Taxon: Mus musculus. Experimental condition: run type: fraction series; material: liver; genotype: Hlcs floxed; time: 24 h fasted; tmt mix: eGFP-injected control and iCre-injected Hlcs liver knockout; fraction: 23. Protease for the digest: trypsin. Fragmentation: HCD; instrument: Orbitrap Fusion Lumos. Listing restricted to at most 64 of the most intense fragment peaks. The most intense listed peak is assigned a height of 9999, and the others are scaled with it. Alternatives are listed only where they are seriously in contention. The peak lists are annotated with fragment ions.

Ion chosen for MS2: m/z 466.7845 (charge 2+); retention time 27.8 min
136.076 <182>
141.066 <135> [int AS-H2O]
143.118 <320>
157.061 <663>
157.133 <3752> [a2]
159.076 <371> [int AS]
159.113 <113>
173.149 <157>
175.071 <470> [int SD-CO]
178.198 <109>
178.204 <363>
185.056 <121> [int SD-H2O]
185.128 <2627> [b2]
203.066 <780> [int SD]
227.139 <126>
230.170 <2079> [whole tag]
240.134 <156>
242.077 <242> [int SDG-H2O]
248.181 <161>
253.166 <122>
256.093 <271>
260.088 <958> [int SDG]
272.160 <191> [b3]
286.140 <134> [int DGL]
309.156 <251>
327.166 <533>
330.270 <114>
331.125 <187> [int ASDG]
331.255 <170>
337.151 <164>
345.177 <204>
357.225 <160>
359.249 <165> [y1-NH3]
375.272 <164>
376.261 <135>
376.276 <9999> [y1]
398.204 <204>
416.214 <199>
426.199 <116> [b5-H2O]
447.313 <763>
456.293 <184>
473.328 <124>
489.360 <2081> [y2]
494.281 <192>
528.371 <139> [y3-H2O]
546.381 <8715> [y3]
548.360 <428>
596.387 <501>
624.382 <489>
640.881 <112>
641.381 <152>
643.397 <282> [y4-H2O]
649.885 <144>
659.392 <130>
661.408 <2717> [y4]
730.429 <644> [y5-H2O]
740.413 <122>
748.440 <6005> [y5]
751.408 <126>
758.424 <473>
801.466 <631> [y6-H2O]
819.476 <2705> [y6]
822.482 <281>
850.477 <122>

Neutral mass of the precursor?
From (m/z − 1.00728) × 2 we get 931.554 Da.

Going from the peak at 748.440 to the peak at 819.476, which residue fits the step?
A residue mass of 71.037, that of alanine (A), matches the observed gap of 71.036.

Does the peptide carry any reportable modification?
Yes. The peptide carries the following: a TMT 6/10/11-plex tag on K7.

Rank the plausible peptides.
IASDGLK(+229.16) (confidence 0.99)

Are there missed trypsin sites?
None present.

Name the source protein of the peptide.
Small ribosomal subunit protein eS1 (Rps3a, P97351), residues 57 to 63 (other genes whose proteins hold it: 1).

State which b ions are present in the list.
b2 and b3.